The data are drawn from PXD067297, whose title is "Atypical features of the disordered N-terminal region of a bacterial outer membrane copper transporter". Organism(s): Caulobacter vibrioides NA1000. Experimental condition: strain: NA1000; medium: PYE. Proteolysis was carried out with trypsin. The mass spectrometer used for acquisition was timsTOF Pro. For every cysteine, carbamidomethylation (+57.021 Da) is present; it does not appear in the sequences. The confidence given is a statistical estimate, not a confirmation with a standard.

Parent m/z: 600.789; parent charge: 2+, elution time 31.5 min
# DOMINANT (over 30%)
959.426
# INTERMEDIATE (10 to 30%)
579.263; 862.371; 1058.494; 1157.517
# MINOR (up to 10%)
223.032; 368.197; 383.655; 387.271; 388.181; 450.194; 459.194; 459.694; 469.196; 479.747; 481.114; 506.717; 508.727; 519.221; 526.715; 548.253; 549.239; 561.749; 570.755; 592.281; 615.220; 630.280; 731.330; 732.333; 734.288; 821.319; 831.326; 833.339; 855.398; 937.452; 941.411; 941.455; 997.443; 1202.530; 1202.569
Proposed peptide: AAVPMTFDAAGK plus a sodium ion in place of a proton (+21.982 Da), site not determined
Posterior probability: 90%
Protein: Vitamin B12 receptor (CCNA_01826, A0A0H3C7I0)
Protein positions: 312-323
Taxon: Caulobacter vibrioides
Observed mass: 1199.563 Da
Peak assignments: [(959.426, "y9"), (1058.494, "y10"), (862.371, "y8"), (997.443, "b10"), (941.411, "y9-H2O"), (731.330, "y7"), (630.280, "y6")]